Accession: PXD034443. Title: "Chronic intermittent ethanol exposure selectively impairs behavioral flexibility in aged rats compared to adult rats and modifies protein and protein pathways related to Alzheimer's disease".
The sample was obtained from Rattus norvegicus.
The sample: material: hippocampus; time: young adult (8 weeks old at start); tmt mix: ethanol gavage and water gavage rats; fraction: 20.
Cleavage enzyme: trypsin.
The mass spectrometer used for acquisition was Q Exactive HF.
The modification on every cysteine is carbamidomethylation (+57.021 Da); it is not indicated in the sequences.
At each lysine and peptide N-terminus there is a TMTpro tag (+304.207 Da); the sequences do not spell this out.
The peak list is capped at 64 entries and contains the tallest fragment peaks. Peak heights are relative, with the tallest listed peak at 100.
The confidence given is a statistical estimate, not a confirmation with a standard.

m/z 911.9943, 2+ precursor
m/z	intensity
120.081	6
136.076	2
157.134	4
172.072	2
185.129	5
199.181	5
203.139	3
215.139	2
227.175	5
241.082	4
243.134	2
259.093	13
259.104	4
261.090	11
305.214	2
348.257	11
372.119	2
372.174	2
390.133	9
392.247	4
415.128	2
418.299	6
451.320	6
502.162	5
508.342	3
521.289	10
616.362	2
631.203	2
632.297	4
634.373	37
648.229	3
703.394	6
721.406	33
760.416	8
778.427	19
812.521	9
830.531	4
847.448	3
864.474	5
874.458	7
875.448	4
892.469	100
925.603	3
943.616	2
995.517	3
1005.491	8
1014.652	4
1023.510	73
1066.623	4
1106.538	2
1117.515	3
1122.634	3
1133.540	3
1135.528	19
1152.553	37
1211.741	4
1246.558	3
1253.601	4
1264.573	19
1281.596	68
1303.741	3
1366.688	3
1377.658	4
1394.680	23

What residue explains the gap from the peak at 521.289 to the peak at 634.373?
Gap: 113.084 | Match: leucine or isoleucine (L/I) | Residue mass: 113.084

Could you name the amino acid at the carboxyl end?
Leucine or isoleucine, i.e. L/I.

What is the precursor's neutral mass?
From (m/z − 1.00728) × 2 we get 1821.974 Da.

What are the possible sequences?
SELSGNMEELILAL (prob. 0.99)

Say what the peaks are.
internal GN (172.07); y2-H2O (185.13); internal LI-CO (199.18); y2 (203.14); internal EL-CO (215.14); internal LI (227.18); internal EE-H2O (241.08); internal EL (243.13); internal EE (259.09); internal SGN (259.10); internal ME (261.09); intact tag (305.21); internal MEE-H2O (372.12); internal EEL (372.17); internal MEE (390.13); b1 (392.25); b2 (521.29); b3-H2O (616.36); b3 (634.37); b4-H2O (703.39); b4 (721.41); b5-H2O (760.42); b5 (778.43); a6 (864.47); b6-H2O (874.46); b6-NH3 (875.45); b6 (892.47); a7 (995.52); b7-H2O (1005.49); b7 (1023.51); b8-NH3 (1135.53); b8 (1152.55); a9 (1253.60); b9-NH3 (1264.57); b9 (1281.60); a10 (1366.69); b10-NH3 (1377.66); b10 (1394.68)

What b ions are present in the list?
b1, b2, b3, b4, b5, b6, b7, b8, b9 and b10.